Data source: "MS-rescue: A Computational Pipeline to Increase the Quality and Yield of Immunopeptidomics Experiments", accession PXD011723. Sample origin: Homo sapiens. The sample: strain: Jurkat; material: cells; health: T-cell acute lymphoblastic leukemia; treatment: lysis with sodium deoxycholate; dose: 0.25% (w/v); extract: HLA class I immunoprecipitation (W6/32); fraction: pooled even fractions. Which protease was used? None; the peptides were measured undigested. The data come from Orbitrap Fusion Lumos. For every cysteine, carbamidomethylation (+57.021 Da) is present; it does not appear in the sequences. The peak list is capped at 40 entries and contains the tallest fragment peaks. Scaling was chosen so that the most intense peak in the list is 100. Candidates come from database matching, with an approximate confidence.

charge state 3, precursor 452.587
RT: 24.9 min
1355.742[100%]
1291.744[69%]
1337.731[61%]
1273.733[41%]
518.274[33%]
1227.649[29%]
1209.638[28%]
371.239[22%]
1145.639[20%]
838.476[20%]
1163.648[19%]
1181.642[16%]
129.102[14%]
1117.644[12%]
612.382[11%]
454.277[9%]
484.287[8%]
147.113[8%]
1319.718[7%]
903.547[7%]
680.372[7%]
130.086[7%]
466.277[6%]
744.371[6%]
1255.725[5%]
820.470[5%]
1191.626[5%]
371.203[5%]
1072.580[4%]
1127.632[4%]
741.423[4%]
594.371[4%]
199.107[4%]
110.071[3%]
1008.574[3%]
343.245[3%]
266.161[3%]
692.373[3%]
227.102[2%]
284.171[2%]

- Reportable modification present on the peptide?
  Reportable modification: yes; oxidation on M4.

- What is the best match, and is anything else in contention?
  RTLM(ox)PEKLSHK, probability 0.99

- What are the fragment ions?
  110.07 imm(H), 129.10 y1-18, 130.09 y1-17, 147.11 y1, 266.16 y2-18, 284.17 y2, 343.25 a3, 371.20 y3, 371.24 b3, 454.28 b4-64, 466.28 y4-18, 484.29 y4, 518.27 b4, 594.37 y5-18, 612.38 y5, 680.37 b6-64, 692.37 internal PEKLSH, 741.42 y6, 744.37 b6, 820.47 y7-18, 838.48 y7, 1072.58 b9, 1145.64 b10-64, 1181.64 y10-18, 1191.63 b10-18, 1209.64 b10, 1355.74 p

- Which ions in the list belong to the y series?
  y1, y2, y3, y4, y5, y6 and y7.

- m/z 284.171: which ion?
  The peak at m/z 284.171 is the ion y2, which here means the last 2 residues (HK), charge 1+.

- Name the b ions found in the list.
  b3, b4, b6, b9 and b10.